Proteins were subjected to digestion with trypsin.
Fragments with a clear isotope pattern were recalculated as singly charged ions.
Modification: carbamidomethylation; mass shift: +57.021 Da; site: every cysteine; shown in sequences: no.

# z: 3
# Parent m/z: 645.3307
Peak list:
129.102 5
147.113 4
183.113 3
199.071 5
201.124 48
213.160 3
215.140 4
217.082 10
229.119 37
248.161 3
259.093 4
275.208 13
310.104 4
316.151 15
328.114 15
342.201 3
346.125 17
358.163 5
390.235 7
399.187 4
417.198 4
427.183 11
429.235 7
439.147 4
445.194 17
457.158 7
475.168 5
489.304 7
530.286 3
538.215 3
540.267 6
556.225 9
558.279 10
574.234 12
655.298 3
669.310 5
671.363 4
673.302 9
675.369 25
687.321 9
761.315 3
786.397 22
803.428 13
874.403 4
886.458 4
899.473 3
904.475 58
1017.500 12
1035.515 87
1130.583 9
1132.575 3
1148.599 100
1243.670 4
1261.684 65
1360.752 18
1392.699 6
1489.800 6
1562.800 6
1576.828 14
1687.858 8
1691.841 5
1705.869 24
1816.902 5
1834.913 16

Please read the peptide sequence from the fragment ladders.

The precursor is at m/z 645.3307, its charge is 3+, and its neutral mass is 1932.970 Da.

The y ladder begins at 19.018 (water plus a proton) and is read from the C-terminus:
y1 147.113: +128.095 = K
y2 275.208: +128.095 = K
y3 390.235: +115.027 = D
y4 489.304: +99.069 = V
y ion 675.369: +186.065 = tentatively W, or A + D, or E + G, order unknown
y ion 803.428: +128.059 = Q
y ion 904.475: +101.047 = T
y ion 1035.515: +131.040 = M
y ion 1148.599: +113.084 = L/I
y ion 1261.684: +113.085 = L/I
y ion 1360.752: +99.068 = V
y ion 1489.800: +129.048 = E
y ion 1576.828: +87.028 = S
y ion 1705.869: +129.041 = E
y ion 1834.913: +129.044 = E
Between the last y ion and the whole peptide (MH+): 99.06 = V

b series, reading in from the N-terminus, initial value a proton (1.007):
b2 229.119: +228.112 = tentatively D + L/I, or E + V, or M + P, order unknown
b3 358.163: +129.044 = E
b4 445.194: +87.031 = S
b5 574.234: +129.040 = E
b6 673.302: +99.068 = V
b7 786.397: +113.095 = L/I
b8 899.473: +113.076 = L/I

Putting the steps together: VEESEVLLMTQ[gap 186.065]VDKK. This is not a full sequence. Mass does not tell L from I, so L stands for either.

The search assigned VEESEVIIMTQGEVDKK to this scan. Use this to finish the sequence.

GE accounts for the 186.065 gap (calc. 186.064).
Calculated mass 1932.971 Da; observed 1932.970 Da.

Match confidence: confident
Peak labels: 129.10 y1-H2O | 147.11 y1 | 199.07 int. ES-H2O | 201.12 a2 | 213.16 int. VI | 217.08 int. ES | 229.12 b2 | 259.09 int. EE | 275.21 y2 | 316.15 int. SEV | 328.11 int. EES-H2O | 342.20 int. EVI | 346.13 int. EES | 358.16 b3 | 390.24 y3 | 417.20 a4 | 427.18 b4-H2O | 429.24 int. SEVI | 445.19 b4 | 475.17 int. EESE | 489.30 y4 | 556.23 b5-H2O | 574.23 b5 | 655.30 b6-H2O | 673.30 b6 | 675.37 y6 | 786.40 b7 | 803.43 y7 | 886.46 y8-H2O | 899.47 b8 | 904.48 y8 | 1017.50 y9-H2O | 1035.52 y9 | 1130.58 y10-H2O | 1148.60 y10 | 1243.67 y11-H2O | 1261.68 y11 | 1360.75 y12 | 1489.80 y13 | 1576.83 y14 | 1687.86 y15-H2O | 1705.87 y15 | 1816.90 y16-H2O | 1834.91 y16